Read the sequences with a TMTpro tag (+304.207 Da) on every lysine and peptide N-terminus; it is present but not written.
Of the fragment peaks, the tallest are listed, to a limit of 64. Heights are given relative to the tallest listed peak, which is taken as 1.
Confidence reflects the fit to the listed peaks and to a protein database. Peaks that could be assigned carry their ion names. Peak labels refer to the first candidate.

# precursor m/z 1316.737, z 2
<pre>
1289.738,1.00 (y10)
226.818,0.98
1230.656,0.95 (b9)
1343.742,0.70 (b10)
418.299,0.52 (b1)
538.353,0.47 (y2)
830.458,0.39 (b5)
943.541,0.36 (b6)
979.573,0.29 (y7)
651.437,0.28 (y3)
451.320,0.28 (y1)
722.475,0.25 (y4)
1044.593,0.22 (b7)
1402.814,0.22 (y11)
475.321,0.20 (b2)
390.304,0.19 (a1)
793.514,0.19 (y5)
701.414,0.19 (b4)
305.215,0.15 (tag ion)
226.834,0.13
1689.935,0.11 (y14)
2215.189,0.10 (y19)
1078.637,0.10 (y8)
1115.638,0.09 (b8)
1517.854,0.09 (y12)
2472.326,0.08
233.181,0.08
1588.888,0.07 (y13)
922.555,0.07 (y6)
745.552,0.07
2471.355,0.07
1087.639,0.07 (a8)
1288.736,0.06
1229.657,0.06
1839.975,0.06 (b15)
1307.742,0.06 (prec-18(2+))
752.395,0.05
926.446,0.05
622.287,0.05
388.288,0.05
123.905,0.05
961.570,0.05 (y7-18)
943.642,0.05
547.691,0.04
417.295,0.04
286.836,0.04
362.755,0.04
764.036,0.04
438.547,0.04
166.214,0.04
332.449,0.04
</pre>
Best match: LGPEEITADIPNVGEAALSK
Certainty: very strong
Bond coverage: 17 of 19
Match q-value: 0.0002
Observed mass: 2631.459 Da
Stretches of unproven order: P3-E4, P11-N12

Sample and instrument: Digestion enzyme: trypsin. Tandem mass spectra were obtained on Orbitrap Fusion Lumos.